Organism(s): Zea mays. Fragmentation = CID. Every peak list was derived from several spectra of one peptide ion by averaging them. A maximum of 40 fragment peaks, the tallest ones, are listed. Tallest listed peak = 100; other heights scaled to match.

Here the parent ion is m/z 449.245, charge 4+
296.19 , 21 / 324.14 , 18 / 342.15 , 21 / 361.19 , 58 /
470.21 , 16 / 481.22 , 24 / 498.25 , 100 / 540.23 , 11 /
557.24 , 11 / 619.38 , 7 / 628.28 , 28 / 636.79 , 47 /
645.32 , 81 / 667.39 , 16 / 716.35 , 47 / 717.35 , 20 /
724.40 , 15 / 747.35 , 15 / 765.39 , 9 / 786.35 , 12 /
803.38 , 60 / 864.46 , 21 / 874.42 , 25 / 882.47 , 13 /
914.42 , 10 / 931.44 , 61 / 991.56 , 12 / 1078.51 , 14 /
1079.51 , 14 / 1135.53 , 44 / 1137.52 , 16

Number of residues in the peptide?
The peptide has 16 residues.

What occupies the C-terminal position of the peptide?
Arginine, i.e. R.

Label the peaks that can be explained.
296.19 -> b3, 324.14 -> HW internal, 342.15 -> HGF internal, 361.19 -> y2, 481.22 -> y3-NH3, 498.25 -> y3, 636.79 -> y11(2+), 645.32 -> y4, 716.35 -> y5, 717.35 -> y5 13C, 786.35 -> y6-NH3, 803.38 -> y6, 874.42 -> y7, 914.42 -> y8-NH3, 931.44 -> y8, 991.56 -> b10, 1078.51 -> y9, 1079.51 -> y9 13C, 1135.53 -> y10

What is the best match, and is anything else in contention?
PVVLIHGFGASAFHWR
Match probability: 99%
Next best: nothing close